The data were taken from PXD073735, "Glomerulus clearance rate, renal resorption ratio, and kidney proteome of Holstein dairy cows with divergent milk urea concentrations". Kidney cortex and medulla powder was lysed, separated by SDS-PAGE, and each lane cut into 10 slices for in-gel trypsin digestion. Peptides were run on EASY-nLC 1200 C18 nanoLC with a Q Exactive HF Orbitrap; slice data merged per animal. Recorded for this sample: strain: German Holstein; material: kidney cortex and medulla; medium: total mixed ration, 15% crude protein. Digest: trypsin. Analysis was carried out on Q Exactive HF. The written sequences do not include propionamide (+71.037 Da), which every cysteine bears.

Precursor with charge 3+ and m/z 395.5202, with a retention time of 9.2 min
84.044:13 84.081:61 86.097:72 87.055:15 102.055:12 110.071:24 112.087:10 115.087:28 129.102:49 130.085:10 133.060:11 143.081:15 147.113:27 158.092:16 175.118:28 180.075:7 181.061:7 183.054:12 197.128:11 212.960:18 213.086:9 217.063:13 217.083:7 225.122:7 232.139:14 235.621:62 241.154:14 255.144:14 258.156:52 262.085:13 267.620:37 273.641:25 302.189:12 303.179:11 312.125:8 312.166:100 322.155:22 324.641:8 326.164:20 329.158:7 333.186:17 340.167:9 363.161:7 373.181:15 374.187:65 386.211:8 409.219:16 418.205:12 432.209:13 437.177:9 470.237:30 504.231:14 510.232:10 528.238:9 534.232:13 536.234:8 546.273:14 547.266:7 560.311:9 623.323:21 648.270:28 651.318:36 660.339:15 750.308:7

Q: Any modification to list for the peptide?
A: Yes, it has oxidation on M8.

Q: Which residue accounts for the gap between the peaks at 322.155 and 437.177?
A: Here the gap is 115.022, a match for aspartate (D) with its residue mass of 115.027.

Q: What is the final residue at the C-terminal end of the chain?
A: Residue: arginine (R).

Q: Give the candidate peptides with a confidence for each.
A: IDREHPDM[+15.9949]R
Confidence in the match: 0.99

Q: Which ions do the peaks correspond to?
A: 84.044 (imm(E-H2O)), 86.097 (imm(L/I)), 102.055 (imm(E)), 110.071 (imm(H)), 112.087 (imm(R-NH3)), 158.092 (y1-NH3+), 175.118 (y1+), 235.621 (y4-CH4SO++), 258.156 (y2-CH4SO+), 267.620 (y4++), 322.155 (y2+), 326.164 (b5++), 373.181 (y3-CH4SO+), 374.187 (parent-CH4SO+++), 432.209 (b7++), 437.177 (y3+), 470.237 (y4-CH4SO+), 504.231 (y8-CH4SO++), 534.232 (y4+), 536.234 (y8++), 623.323 (a5+), 651.318 (b5+)

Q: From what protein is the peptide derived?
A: Secernin-3 (SCRN3, Q17QS0), residues 196 to 204.